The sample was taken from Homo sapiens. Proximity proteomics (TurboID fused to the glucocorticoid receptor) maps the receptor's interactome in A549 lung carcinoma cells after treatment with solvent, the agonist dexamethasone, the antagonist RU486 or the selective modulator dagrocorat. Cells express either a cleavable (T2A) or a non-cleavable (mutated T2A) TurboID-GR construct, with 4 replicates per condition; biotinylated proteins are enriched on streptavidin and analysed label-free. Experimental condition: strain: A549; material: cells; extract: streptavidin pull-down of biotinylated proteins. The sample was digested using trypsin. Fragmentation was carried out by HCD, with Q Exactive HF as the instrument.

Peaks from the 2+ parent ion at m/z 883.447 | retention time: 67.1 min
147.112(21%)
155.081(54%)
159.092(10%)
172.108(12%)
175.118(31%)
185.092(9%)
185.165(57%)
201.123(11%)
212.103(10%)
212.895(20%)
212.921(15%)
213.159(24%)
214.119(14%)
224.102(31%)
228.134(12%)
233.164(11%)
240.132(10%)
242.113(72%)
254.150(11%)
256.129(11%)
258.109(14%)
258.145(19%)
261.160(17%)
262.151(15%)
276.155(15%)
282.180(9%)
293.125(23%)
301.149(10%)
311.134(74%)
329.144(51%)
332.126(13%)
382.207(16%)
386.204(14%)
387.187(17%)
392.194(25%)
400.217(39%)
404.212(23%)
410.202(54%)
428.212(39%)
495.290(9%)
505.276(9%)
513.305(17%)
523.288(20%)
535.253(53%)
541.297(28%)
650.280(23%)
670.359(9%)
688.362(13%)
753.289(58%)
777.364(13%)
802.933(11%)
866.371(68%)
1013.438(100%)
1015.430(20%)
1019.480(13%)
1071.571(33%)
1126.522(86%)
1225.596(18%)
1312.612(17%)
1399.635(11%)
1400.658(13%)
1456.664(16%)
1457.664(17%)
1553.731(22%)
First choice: VLPGSSVLFLCDMQEK
Match probability: 0.99
Also possible: none
Monoisotopic mass: 1764.8790 Da
Explained intensity: 64%
Bonds covered: 13 of 15
Observed mass: 1764.879 Da
Matched peaks:
147.112(21%) (y1)
155.081(54%) (int. PG)
159.092(10%) (none)
172.108(12%) (none)
175.118(31%) (none)
185.092(9%) (none)
185.165(57%) (a2)
201.123(11%) (none)
212.103(10%) (none)
212.895(20%) (none)
212.921(15%) (none)
213.159(24%) (b2)
214.119(14%) (none)
224.102(31%) (int. PGS-H2O)
228.134(12%) (none)
233.164(11%) (int. LF-CO)
240.132(10%) (none)
242.113(72%) (int. PGS)
254.150(11%) (none)
256.129(11%) (none)
258.109(14%) (int. QE)
258.145(19%) (y2-H2O)
261.160(17%) (int. LF)
262.151(15%) (none)
276.155(15%) (y2)
282.180(9%) (none)
293.125(23%) (none)
301.149(10%) (none)
311.134(74%) (none)
329.144(51%) (int. PGSS)
332.126(13%) (int. LCD)
382.207(16%) (none)
386.204(14%) (y3-H2O)
387.187(17%) (y3-NH3)
392.194(25%) (none)
400.217(39%) (none)
404.212(23%) (y3)
410.202(54%) (none)
428.212(39%) (int. PGSSV)
495.290(9%) (none)
505.276(9%) (none)
513.305(17%) (a6)
523.288(20%) (b6-H2O)
535.253(53%) (y4)
541.297(28%) (b6)
650.280(23%) (y5)
670.359(9%) (none)
688.362(13%) (none)
753.289(58%) (y6)
777.364(13%) (y14 2+)
802.933(11%) (none)
866.371(68%) (y7)
1013.438(100%) (y8)
1015.430(20%) (none)
1019.480(13%) (none)
1071.571(33%) (none)
1126.522(86%) (y9)
1225.596(18%) (y10)
1312.612(17%) (y11)
1399.635(11%) (none)
1400.658(13%) (none)
1456.664(16%) (y13)
1457.664(17%) (y13 isotope)
1553.731(22%) (y14)